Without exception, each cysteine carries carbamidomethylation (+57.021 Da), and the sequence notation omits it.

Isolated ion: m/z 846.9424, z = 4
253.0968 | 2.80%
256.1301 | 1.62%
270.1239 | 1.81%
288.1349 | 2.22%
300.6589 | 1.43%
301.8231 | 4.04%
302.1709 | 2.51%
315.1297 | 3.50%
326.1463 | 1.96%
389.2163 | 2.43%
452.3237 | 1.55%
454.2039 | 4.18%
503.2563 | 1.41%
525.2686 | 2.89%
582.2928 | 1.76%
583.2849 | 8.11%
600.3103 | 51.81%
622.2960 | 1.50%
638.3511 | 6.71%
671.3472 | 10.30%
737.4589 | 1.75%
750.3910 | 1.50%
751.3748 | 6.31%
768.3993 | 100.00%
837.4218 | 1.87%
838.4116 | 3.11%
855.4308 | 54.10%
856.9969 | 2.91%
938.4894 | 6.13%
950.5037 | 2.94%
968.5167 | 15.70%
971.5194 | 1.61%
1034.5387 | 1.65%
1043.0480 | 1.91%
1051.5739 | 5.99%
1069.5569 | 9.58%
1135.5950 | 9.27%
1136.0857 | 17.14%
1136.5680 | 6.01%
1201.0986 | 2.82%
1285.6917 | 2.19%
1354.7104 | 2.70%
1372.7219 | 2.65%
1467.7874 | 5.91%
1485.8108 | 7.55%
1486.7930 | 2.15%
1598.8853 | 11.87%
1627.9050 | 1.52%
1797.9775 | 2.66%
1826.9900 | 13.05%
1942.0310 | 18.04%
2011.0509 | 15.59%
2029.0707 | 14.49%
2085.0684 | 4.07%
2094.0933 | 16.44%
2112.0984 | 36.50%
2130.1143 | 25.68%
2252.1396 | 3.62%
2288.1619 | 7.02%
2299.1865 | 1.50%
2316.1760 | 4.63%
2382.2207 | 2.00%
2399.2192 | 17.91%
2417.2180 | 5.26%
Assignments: 256.1301 (internal SPA) | 270.1239 (internal TW-H2O) | 288.1349 (internal TW) | 300.6589 (y5++) | 302.1709 (internal TLS) | 315.1297 (b3) | 326.1463 (internal PNN) | 389.2163 (y3) | 452.3237 (internal PIIK) | 454.2039 (internal PNNQ) | 503.2563 (y4) | 525.2686 (b5) | 583.2849 (y5-NH3) | 600.3103 (y5) | 622.2960 (internal PAPNNQ) | 638.3511 (b6) | 671.3472 (y6) | 751.3748 (y7-NH3) | 768.3993 (y7) | 837.4218 (y8-H2O) | 838.4116 (y8-NH3) | 855.4308 (y8) | 938.4894 (b9) | 950.5037 (y9-H2O) | 968.5167 (y9) | 971.5194 (b18++) | 1034.5387 (b10-NH3) | 1051.5739 (b10) | 1069.5569 (y10) | 1285.6917 (b12) | 1354.7104 (b13-H2O) | 1372.7219 (b13) | 1467.7874 (b14-H2O) | 1485.8108 (b14) | 1598.8853 (b15) | 1826.9900 (b17) | 1942.0310 (b18) | 2011.0509 (b19-H2O) | 2029.0707 (b19) | 2112.0984 (b20-H2O) | 2130.1143 (b20) | 2299.1865 (b21-NH3) | 2316.1760 (b21) | 2399.2192 (b22-H2O) | 2417.2180 (b22)
What it could be:
1) GQEPIIKGDLPHSILLDDSTWTLSPAPNNQK (prob. 99%)
Elemental formula: C150H238N40O49
Bond coverage: 21 of 30
Source protein: Nuclear movement protein nudC (SMACR_05775, A0A8S8ZL94)
Protein positions: 70-100
Measured neutral mass: 3383.740 Da
Order not fixed by the main ion series: G1-E3, P4-I5, K7-D9, P11-H12, L16-D17, N29-K31

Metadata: Sample organism: Sordaria macrospora. Sample details: strain: R19027 (wild type); genotype: wild type; genome: PRJNA391581; material: mycelium; time: 7 days; medium: BMM liquid medium; method: trypsin digestion, pH 8. Proteolysis: trypsin.